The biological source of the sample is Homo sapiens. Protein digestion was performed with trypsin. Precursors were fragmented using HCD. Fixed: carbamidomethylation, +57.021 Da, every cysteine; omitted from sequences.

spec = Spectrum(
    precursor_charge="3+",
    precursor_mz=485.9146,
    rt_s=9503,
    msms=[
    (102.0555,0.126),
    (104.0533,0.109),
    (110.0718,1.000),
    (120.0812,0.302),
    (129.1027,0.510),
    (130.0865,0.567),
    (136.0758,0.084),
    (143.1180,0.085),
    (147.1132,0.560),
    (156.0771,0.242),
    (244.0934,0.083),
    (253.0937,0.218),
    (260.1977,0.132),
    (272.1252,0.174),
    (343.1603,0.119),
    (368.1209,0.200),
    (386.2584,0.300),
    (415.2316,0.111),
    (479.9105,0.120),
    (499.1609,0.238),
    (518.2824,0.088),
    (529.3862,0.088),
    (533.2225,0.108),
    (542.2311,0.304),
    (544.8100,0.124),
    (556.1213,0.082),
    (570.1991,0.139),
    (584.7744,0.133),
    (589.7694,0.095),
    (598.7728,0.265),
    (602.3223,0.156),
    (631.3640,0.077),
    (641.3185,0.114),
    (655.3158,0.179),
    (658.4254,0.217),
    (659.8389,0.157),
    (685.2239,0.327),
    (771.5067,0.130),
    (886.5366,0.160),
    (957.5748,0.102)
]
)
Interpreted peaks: 102.0555 = E immonium, 104.0533 = M immonium, 110.0718 = H immonium, 129.1027 = y1-H2O, 130.0865 = y1-NH3, 147.1132 = y1, 253.0937 = b2, 260.1977 = y2, 368.1209 = b3, 386.2584 = y6^2, 479.9105 = prec-H2O^3, 499.1609 = b4, 529.3862 = y4, 533.2225 = b9-H2O^2, 542.2311 = b9^2, 544.8100 = y9^2, 570.1991 = b5, 589.7694 = b10-H2O^2, 598.7728 = b10^2, 602.3223 = y10^2, 655.3158 = b11^2, 658.4254 = y5, 659.8389 = y11^2, 685.2239 = b6, 771.5067 = y6, 886.5366 = y7, 957.5748 = y8
Best hit: HN(+0.98)DMADLERLLK
Confidence: high
Modifications: deamidation on N2
Formula: C61H102N18O21S
Error: +2.2 ppm
Cleavages seen: 11 of 11
From protein: Serine palmitoyltransferase 1 (SPTLC1, O15269)
Protein positions: 211-222
Taxon: Homo sapiens
Neutral mass: 1454.722 Da
Order taken from the database: none